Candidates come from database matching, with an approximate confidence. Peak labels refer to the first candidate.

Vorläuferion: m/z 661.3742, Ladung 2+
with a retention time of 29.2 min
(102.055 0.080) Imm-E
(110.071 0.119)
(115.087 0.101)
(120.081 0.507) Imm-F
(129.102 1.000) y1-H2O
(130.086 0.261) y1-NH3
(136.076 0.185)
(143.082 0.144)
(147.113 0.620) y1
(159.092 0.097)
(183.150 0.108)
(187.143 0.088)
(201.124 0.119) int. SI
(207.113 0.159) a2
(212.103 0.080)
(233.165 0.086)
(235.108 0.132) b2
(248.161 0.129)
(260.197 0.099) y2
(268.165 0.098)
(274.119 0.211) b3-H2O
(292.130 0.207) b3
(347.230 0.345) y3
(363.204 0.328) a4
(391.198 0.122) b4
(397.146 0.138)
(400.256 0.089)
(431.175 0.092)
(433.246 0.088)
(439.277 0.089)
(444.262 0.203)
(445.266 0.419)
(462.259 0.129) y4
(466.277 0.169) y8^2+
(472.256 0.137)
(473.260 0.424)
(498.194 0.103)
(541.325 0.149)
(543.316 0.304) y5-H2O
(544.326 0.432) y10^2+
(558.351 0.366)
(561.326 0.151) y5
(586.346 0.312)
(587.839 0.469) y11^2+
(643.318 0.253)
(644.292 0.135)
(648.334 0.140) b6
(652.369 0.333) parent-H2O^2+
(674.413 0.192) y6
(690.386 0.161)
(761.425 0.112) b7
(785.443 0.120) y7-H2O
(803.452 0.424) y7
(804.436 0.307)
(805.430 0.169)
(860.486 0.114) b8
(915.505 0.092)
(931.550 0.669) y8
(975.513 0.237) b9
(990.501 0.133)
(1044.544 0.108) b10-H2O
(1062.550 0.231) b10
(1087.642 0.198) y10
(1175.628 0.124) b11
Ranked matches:
1) FSGVKEIVDSIK (confidence 0.99)
Modified residues: none
Monoisotopic mass: 1320.7289 Da
Precursor error: +3.7 ppm
Intensity explained: 63%
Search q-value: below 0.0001
Species: Methanococcus maripaludis
Precursor neutral mass: 1320.734 Da
Residues whose order the peaks leave open: none

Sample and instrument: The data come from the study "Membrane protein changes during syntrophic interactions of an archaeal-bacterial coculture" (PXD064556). Species in the dataset: Nitratidesulfovibrio vulgaris str. Hildenborough and Methanococcus maripaludis S2. Sample details: treatment: monoculture; material: whole cells; medium: CCMA medium, anaerobic, 37 °C; time: stationary phase. Cleavage enzyme: trypsin. The fragmentation method was HCD, and the measurements were made on Orbitrap Exploris 480.